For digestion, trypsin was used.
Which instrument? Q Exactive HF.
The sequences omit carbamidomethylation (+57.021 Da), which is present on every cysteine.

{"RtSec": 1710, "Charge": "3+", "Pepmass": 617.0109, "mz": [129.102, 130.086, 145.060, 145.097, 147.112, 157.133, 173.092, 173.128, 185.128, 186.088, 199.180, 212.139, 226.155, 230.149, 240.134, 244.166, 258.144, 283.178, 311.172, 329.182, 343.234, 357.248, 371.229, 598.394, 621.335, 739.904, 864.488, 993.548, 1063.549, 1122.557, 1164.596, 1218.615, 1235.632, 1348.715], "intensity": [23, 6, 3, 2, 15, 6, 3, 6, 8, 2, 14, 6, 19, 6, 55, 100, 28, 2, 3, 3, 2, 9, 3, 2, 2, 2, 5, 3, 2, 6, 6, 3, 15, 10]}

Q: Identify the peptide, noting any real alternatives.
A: GSIIATGQKEHEQILPK [confident, 99%]

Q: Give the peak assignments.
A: y1 = 147.112, y2 = 244.166, y3 = 357.248, y5 = 598.394, y7 = 864.488, y8 = 993.548, y13(2+) = 739.904, b2 = 145.060, b3 = 258.144, b4 = 371.229, y1-18 = 129.102, y1-17 = 130.086, y2-18 = 226.155, b3-18 = 240.134, a3 = 230.149, a4 = 343.234, AT-28 internal = 145.097, IA-28 internal = 157.133, AT internal = 173.092, IA internal = 185.128, GQ internal = 186.088

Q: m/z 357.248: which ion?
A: At m/z 357.248: y3, corresponding to the last 3 residues (LPK), charge 1+.

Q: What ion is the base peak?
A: Ion y2 is the peak at m/z 244.166: the last 2 residues (PK), charge 1+.

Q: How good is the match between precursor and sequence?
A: The mass error is +0.2 ppm, as the calculated m/z is 617.0108.

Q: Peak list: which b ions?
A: b2, b3 and b4.